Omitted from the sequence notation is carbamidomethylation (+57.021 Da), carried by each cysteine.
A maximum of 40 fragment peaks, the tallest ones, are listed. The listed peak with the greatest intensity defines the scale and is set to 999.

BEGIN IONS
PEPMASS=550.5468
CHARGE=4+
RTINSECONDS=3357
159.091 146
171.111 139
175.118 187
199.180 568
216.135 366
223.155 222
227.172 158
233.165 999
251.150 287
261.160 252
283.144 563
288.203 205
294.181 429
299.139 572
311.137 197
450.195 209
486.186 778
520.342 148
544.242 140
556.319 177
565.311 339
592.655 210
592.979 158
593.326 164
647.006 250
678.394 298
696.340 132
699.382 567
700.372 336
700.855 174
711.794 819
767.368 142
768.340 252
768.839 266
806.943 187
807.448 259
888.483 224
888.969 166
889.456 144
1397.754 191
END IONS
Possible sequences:
1. IFYYSKPTWENHLLIFK: very likely
Modifications: none | Molecular formula: C110H155N23O25 | Calculated monoisotopic mass: 2198.1564 Da | Intensity explained: 32% | Cleavages seen: 6 of 16 | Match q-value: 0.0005 | Source protein: Aspartate aminotransferase (PSYICH_LOCUS5373, A0A9P0CRM2) | Position in protein: 125-141 | Precursor neutral mass: 2198.158 Da | Residues whose order the peaks leave open: I1-F2, S5-K6, P7-L13, F16-K17
Peak labels:
a2 233.165
y11^2+ 699.382
y2 294.181
y13^2+ isotope 807.448
b2 261.160
y15^3+ 647.006
y14^2+ 888.483
y14^3+ 592.655
y11 1397.754
y13^2+ 806.943
y4 520.342
W immonium 159.091

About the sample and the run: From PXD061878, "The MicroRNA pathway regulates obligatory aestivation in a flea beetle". The sample was sourced from Psylliodes chrysocephalus. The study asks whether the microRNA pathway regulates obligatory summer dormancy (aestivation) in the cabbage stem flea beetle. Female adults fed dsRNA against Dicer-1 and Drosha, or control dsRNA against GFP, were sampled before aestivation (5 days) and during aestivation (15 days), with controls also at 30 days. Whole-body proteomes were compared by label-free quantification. Conditions of this sample: material: whole body, adult females (pool of 4). For digestion, trypsin was used. Instrument = Q Exactive; fragmentation = HCD.